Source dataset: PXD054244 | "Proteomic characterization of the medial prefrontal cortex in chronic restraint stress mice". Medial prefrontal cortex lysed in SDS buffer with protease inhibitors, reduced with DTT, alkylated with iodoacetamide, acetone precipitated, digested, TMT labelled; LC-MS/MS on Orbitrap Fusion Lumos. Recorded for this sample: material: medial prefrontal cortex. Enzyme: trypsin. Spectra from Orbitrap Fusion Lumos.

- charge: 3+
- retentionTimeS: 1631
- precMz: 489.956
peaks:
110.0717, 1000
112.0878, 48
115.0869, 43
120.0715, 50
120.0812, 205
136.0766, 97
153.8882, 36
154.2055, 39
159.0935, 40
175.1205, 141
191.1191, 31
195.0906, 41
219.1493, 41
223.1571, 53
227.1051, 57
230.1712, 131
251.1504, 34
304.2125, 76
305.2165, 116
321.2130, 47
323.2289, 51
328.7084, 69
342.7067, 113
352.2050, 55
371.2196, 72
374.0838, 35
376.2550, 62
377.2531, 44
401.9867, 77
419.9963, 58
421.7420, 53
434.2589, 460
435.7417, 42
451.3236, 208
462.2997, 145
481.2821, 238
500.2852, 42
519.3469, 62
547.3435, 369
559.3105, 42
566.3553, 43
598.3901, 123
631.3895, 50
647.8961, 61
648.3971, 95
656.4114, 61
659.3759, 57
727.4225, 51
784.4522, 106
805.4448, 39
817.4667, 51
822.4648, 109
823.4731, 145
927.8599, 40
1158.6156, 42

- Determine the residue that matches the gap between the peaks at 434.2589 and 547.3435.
  Subtraction gives 113.0846, which matches the residue mass of leucine or isoleucine (L/I) (113.0841).

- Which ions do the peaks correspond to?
  451.3236 [y(1)] | 598.3901 [y(2)] | 727.4225 [y(3)] | 784.4522 [y(4)] | 434.2589 [b(1)] | 547.3435 [b(2)] | 342.7067 [b(3) 2+] | 371.2196 [b(4) 2+] | 435.7417 [b(5) 2+] | 519.3469 [a(2)] | 656.4114 [a(3)] | 195.0906 [int(HG)] | 223.1571 [int(LH-CO)] | 251.1504 [int(LH)] | 110.0717 [H immonium] | 120.0812 [F immonium] | 305.2165 [cleaved tag]

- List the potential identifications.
  * (+304.21)-ELHGEFK(+304.21) (confidence 0.99)

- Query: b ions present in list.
  b1, b2, b3, b4 and b5.

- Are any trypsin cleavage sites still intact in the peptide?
  Missed cleavages: none.